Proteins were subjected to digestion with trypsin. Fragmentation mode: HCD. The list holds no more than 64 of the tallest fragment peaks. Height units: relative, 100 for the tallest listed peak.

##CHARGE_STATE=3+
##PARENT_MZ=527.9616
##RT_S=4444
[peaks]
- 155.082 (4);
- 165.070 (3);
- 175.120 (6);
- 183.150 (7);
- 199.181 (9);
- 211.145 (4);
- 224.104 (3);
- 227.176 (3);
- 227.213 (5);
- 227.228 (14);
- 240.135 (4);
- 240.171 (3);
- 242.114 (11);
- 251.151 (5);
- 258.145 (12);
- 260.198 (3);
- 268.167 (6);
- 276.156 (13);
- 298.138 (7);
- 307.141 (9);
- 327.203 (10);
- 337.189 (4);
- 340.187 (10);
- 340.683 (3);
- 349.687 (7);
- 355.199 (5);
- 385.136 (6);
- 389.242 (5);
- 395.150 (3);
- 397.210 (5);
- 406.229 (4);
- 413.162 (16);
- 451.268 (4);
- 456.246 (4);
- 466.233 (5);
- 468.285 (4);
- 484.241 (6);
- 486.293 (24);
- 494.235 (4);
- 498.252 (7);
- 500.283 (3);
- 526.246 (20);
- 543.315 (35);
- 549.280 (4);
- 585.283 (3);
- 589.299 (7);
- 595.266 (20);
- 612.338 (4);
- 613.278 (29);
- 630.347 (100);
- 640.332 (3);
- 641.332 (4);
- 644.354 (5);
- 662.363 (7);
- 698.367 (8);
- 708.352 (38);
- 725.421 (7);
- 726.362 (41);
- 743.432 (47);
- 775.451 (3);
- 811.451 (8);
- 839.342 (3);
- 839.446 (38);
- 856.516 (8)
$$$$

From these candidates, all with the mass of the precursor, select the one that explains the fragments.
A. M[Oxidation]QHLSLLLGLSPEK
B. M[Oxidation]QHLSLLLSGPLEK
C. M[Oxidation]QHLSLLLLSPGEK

Option: B; peptide: M[Oxidation]QHLSLLLSGPLEK.

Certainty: near certain, 99%
Labelled peaks: y6 = 630.347 | y7 = 743.432 | b6 = 726.362 | b7 = 839.446 | b6-H2O = 708.352 | y5 = 543.315 | b5 = 613.278 | y4 = 486.293 | b4 = 526.246 | b5-H2O = 595.266 | b3 = 413.162 | y2 = 276.156 | y2-H2O = 258.145 | int. SGP = 242.114 | int. PLE = 340.187 | int. LL-CO = 199.181 | b5++ = 307.141 | y8 = 856.516 | a7 = 811.451 | a6 = 698.367 | a4 = 498.252 | int. PL-CO = 183.150 | b5-H2O++ = 298.138 | b6-CH4SO = 662.363 | y7-H2O = 725.421 | int. GPL = 268.167 | int. HL = 251.151 | int. GPLE = 397.210 | int. LSGP = 355.199 | y3 = 389.242 | int. PL = 211.145 | y6-H2O = 612.338 | int. GP = 155.082 | y4-H2O = 468.285 | b5-CH4SO = 549.280 | int. HLSL = 451.268 | b3-H2O = 395.150 | int. SGP-H2O = 224.104 | b7-CH4SO = 775.451 | int. LL = 227.176 | a5 = 585.283